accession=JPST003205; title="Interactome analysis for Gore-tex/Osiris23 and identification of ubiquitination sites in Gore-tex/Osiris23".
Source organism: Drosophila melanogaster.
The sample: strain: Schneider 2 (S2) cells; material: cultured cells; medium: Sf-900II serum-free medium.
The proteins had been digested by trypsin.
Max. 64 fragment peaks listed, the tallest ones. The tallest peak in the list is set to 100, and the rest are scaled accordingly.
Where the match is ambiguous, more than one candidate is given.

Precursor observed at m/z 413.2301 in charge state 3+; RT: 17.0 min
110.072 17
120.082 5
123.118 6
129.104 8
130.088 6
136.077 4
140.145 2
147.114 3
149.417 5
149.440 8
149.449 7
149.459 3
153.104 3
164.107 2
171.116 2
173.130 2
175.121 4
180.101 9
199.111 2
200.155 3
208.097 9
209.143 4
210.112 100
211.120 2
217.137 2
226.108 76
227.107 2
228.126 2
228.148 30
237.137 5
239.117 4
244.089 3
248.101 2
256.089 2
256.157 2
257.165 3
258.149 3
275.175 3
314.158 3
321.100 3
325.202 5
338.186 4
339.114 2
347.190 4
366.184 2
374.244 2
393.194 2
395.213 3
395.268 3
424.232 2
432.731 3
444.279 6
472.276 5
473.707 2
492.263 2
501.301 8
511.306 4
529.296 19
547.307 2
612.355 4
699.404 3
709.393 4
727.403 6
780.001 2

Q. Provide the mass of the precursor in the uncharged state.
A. 1236.668 Da. Working: subtract the proton mass 1.00728 from the m/z, then multiply by 3.

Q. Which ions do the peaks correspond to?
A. 147.114: y1, 275.175: y2, 374.244: y3, 511.306: y4, 256.157: y4 2+, 612.355: y5, 228.148: b2, 325.202: b3, 472.276: b4, 529.296: b5, 727.403: b7, 432.731: b8 2+, 129.104: y1-H2O, 130.088: y1-NH3, 257.165: y2-H2O, 258.149: y2-NH3, 211.120: b2-NH3, 228.126: b4-NH3 2+, 709.393: b7-H2O, 200.155: a2, 444.279: a4, 501.301: a5, 699.404: a7, 338.186: int(THV), 393.194: int(GPTH), 110.072: imm(H), 120.082: imm(F)

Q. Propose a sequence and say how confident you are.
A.
* RAPFGPTHVQK (near certain, 99%)